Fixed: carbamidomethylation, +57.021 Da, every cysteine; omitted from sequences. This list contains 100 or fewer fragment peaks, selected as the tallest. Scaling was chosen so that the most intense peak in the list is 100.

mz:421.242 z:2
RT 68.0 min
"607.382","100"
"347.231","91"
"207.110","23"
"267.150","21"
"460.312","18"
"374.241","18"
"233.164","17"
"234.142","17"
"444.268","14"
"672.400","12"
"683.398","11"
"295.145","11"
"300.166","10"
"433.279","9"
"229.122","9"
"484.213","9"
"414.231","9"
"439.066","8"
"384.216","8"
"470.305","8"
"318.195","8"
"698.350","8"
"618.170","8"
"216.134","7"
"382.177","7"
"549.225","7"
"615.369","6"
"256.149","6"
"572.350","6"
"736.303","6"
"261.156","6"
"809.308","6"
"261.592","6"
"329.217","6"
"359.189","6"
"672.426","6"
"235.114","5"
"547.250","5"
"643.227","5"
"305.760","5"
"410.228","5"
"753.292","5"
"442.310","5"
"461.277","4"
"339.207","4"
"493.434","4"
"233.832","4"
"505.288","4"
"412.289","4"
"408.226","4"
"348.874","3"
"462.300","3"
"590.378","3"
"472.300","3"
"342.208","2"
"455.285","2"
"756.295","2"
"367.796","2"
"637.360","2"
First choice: SFFIISK
ID confidence: confident
Mods: none | Molecular formula: C42H64N8O10 | Theoretical neutral mass: 840.4745 Da | Matched intensity: 51% | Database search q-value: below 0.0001 | Protein match: Membrane glycoprotein spo14 (spo14, Q10659) | Location: 146-152 | Order not fixed by the main ion series: S1-F2, S6-K7
Interpreted peaks:
234.142 y2
347.231 y3
460.312 y4
607.382 y5
382.177 b3
216.134 y2-H2O
329.217 y3-H2O
442.310 y4-H2O
207.110 a2
267.150 internal FF-CO
295.145 internal FF
408.226 internal FFI
461.277 internal FIIS

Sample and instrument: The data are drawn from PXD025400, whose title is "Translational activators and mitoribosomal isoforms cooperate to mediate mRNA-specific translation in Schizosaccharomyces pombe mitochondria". The sample was sourced from Schizosaccharomyces pombe 927. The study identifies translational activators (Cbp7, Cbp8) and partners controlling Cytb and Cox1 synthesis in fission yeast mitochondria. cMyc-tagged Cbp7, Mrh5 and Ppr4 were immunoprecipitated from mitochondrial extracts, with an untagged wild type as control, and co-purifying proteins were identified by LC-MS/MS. The sample: material: mitochondria; extract: anti-cMyc immunoprecipitate. Protease for the digest: trypsin. What were the spectra measured on? timsTOF Pro.